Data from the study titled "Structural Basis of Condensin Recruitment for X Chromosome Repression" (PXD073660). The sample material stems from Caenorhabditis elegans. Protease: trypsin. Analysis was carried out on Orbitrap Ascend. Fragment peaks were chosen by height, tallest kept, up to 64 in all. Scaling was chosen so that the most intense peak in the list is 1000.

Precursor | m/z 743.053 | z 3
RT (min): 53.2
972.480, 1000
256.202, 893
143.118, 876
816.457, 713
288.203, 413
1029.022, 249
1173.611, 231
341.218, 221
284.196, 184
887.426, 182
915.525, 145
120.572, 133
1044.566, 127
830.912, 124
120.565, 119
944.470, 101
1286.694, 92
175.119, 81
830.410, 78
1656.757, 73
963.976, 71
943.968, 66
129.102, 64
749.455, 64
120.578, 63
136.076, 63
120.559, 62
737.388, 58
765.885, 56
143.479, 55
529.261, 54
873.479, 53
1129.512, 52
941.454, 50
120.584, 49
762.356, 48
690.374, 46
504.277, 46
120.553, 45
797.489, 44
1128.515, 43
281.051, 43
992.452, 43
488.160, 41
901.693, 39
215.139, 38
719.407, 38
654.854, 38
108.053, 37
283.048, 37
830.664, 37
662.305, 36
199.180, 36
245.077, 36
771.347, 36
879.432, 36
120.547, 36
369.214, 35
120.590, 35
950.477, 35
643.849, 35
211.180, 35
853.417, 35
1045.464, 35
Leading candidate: (cam)-ILGLNEDEIEEVPSKTDLR
Conf.: moderate, 80%
Not ruled out: none of these - very low, 20%
Observed mass: 2226.137 Da
Ions assigned: 175.119 y1, 288.203 y2, 504.277 y4, 719.407 y6, 816.457 y7, 915.525 y8, 1044.566 y9, 1173.611 y10, 1286.694 y11, 643.849 y11++, 765.885 y13++, 830.410 y14++, 887.426 y15++, 943.968 y16++, 972.480 y17++, 1029.022 y18++, 284.196 b2, 341.218 b3, 941.454 b8, 963.976 y17-NH3++, 143.118 a1, 256.202 a2, 245.077 internal ED, 488.160 internal NEDE, 529.261 internal PSKTD, 830.912 y14++ M+1, 944.470 y16++ M+1